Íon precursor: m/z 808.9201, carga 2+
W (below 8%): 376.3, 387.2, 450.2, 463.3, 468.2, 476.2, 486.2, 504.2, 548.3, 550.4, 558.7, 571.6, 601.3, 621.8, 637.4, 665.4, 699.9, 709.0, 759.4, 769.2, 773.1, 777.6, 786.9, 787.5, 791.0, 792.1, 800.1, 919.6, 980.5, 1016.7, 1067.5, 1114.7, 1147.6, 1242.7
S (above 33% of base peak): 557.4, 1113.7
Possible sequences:
* VTSSEPPNPASSSK[TMT6plex], confident, 99%
Molecular formula: C65[13C]4H114N17[15N]O26; Matched intensity: 85%; Bond coverage: 9 of 13; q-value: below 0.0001; From protein: UBX domain-containing protein 4 (UBXN4, Q92575); Taxon: Homo sapiens; Measured neutral mass: 1615.826 Da; Order not shown by the fragments: V1-T2, P7-A10
Annotated peaks: [(557.4, "y9²⁺"), (1113.7, "y9"), (709.0, "y12²⁺"), (1114.7, "y9 M+1"), (504.2, "b5"), (1016.7, "y8"), (800.1, "precursor-H2O²⁺"), (486.2, "b5-H2O"), (637.4, "y4"), (463.3, "y2"), (550.4, "y3"), (621.8, "y10²⁺"), (665.4, "y11²⁺"), (980.5, "b10"), (376.3, "y1")]

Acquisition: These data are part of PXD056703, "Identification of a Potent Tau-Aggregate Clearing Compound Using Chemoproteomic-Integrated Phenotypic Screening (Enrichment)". Source species: Homo sapiens. The enzyme used for digestion was trypsin. The peptide ions were fragmented by CID; the mass spectrometer was Orbitrap Fusion Lumos. Fragment tolerance: 0.5 m/z.